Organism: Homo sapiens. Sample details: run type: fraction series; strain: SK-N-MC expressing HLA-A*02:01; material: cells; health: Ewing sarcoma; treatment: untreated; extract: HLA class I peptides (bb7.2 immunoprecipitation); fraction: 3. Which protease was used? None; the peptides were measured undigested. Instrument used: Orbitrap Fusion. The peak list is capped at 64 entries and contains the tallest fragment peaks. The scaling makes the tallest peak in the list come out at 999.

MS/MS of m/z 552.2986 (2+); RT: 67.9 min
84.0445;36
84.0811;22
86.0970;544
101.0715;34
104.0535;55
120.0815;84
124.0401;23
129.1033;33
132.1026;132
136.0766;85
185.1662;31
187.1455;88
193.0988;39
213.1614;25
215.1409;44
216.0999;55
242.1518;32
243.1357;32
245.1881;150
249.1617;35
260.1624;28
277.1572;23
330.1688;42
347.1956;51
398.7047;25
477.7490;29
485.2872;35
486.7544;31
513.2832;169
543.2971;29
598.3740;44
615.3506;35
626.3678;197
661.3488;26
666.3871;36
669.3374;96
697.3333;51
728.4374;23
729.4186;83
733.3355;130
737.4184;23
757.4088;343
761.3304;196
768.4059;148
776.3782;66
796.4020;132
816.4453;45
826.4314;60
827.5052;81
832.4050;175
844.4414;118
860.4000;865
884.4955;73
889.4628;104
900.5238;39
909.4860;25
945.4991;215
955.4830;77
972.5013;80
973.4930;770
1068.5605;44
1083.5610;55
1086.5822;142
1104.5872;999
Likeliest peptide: RLNELMSQI
Posterior probability: 99%
Calculated monoisotopic mass: 1102.5805 Da
Explained intensity: 30%
Bond coverage: 5 of 8
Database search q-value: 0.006
From protein: Nucleoporin p54 (NUP54, Q7Z3B4)
Residues: 430-438
Organism: Homo sapiens
Identified fragments: L/I immonium 86.0970, b6 757.4088, b5 626.3678, b4 513.2832, y1 132.1026, b7 844.4414, a6 729.4186, b8 972.5013, b8-NH3 955.4830, b7-H2O 826.4314, M immonium 104.0535, y3 347.1956, a7 816.4453, a5 598.3740, y3-NH3 330.1688, E-H2O immonium 84.0445, a4 485.2872, Q immonium 101.0715, y2-H2O 242.1518, y2-NH3 243.1357, b8^2 486.7544, b8-H2O^2 477.7490, precursor-H2O^2 543.2971, y2 260.1624